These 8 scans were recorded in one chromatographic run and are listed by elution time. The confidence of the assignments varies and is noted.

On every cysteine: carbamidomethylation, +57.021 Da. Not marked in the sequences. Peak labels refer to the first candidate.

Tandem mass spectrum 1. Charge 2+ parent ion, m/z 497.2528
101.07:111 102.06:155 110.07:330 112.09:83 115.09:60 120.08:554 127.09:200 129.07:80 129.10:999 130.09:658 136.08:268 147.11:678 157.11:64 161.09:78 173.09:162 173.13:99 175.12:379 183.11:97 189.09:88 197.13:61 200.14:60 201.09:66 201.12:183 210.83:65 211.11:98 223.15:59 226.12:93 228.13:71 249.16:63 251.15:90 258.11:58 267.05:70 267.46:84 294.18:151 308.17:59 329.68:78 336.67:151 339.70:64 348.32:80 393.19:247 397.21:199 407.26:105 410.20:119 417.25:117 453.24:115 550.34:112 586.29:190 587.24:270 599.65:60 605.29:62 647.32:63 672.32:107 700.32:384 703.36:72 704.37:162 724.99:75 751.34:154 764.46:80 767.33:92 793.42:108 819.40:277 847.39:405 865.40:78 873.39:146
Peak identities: y1 +K = 147.11 | y2 +F = 294.18 | y3 +L = 407.26 | y5++ +RD = 339.70 | y6 +D = 793.42 | y6++ = 397.21 | b2 +AE = 201.09 | b5 +DRD = 587.24 | b6 +L = 700.32 | b7 +F = 847.39 | y1-H2O = 129.10 | y1-NH3 = 130.09 | a2 = 173.09 | a6 = 672.32 | a7 = 819.40 | immonium E = 102.06 | immonium R-NH3 = 112.09 | immonium F = 120.08
Peptide call: AEDRDLFK - likely

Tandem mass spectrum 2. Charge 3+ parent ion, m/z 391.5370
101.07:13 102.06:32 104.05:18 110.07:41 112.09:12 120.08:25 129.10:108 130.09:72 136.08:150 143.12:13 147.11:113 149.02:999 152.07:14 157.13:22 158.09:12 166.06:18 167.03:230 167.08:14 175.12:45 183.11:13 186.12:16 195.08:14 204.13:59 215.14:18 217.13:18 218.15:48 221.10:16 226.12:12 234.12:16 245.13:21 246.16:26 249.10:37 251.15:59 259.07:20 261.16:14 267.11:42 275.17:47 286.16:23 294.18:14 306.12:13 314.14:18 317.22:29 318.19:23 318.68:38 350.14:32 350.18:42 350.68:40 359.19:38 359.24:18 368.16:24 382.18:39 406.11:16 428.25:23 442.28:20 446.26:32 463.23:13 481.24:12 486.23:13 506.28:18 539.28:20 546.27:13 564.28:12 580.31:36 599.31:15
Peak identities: y1 +K = 147.11 | y2 +A = 218.15 | y3 +V = 317.22 | y4 +E = 446.26 | b2 +IH = 251.15 | b5 +PES = 564.28 | y1-H2O = 129.10 | y1-NH3 = 130.09 | y4-H2O = 428.25 | b5-H2O = 546.27 | immonium E = 102.06 | immonium H = 110.07 | immonium Y = 136.08
Peptide call: IHPESYEVAK - very likely
Cleavages seen: 6 of 9; Taxon: Marchantia polymorpha

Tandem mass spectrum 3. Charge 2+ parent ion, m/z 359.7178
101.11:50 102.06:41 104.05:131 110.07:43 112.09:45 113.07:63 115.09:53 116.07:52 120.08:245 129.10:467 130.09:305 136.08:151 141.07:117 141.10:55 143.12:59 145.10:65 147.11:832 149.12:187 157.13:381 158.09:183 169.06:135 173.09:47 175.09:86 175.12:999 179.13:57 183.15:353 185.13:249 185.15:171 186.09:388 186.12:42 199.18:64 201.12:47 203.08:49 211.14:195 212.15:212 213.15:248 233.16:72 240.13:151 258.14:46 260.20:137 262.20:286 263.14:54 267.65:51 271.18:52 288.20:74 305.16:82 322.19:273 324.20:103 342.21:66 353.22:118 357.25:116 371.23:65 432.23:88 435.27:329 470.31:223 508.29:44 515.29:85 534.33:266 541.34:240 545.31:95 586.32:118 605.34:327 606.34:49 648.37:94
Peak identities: -
Peptide call: unidentified

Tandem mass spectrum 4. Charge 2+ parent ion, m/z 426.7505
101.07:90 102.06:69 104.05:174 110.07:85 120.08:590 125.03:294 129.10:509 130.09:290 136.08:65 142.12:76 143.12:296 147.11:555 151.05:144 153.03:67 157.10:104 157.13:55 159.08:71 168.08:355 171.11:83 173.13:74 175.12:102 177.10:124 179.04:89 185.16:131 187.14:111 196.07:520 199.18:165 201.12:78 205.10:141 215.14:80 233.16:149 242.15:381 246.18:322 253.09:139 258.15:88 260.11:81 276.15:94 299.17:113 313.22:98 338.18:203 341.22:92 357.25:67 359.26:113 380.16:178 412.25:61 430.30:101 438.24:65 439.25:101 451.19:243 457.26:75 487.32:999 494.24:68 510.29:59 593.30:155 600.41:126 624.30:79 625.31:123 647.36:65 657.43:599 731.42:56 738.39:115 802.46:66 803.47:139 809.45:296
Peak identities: y1 +K = 147.11 | y2 +V = 246.18 | y3 +L = 359.26 | b2 +GI = 171.11 | b5 +HAD = 494.24 | y1-H2O = 129.10 | y1-NH3 = 130.09 | a2 = 143.12 | immonium H = 110.07
Peptide call: GIHADLVK - long shot; or NEIHIVK - long shot

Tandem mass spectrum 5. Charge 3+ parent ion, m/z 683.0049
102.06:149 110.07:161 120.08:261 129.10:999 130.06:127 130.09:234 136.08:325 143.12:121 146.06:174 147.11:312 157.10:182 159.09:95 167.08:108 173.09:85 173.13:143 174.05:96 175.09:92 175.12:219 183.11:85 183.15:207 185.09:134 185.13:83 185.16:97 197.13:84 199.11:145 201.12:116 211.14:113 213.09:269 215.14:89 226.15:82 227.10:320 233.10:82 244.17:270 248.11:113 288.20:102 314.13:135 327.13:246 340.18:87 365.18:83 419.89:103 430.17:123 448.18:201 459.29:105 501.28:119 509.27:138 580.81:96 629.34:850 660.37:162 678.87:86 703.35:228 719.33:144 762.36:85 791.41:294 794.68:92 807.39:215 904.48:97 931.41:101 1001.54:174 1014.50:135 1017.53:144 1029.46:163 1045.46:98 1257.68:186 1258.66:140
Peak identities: -
Peptide call: no peptide assigned

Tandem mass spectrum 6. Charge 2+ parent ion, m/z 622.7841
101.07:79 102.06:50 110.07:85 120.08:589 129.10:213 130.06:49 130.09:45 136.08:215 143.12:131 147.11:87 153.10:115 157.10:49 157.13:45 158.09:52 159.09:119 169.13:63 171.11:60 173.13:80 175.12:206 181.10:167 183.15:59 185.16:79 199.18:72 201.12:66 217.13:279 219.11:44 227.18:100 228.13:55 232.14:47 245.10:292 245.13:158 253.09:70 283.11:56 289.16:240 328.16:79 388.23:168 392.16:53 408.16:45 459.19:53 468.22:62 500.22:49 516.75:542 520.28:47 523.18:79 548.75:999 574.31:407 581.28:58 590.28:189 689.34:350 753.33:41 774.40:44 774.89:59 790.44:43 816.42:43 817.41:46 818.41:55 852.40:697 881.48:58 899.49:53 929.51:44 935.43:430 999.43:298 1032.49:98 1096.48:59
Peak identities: -
Peptide call: unidentified

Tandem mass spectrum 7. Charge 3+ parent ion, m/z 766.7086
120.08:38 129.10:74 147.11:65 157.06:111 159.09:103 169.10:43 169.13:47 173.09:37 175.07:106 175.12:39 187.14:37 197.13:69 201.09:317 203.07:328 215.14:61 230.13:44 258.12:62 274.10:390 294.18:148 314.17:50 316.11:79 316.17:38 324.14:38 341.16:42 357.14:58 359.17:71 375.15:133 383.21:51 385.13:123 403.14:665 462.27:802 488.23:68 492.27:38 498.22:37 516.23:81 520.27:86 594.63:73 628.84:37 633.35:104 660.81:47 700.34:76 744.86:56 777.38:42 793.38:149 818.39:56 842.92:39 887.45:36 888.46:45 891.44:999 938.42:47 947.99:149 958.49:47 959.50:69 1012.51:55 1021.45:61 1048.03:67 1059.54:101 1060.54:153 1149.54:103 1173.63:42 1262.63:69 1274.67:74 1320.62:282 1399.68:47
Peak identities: -
Peptide call: no peptide assigned

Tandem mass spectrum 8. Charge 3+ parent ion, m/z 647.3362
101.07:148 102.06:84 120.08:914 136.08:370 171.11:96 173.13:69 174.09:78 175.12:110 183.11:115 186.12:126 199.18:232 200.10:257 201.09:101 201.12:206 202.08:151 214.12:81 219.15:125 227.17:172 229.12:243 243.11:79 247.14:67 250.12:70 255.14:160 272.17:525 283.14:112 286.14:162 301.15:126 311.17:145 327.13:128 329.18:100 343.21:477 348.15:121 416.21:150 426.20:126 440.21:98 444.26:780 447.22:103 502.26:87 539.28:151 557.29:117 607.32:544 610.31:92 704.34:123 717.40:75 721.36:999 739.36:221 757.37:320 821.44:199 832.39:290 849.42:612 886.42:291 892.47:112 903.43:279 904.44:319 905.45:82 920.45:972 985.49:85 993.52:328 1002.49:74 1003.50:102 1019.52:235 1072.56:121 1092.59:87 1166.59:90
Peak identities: -
Peptide call: no peptide assigned

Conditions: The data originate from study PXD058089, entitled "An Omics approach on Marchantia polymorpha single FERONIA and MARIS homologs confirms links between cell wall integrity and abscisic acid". The sample was taken from Marchantia polymorpha. Cleaved with trypsin. Acquisition: HCD on Q Exactive Plus.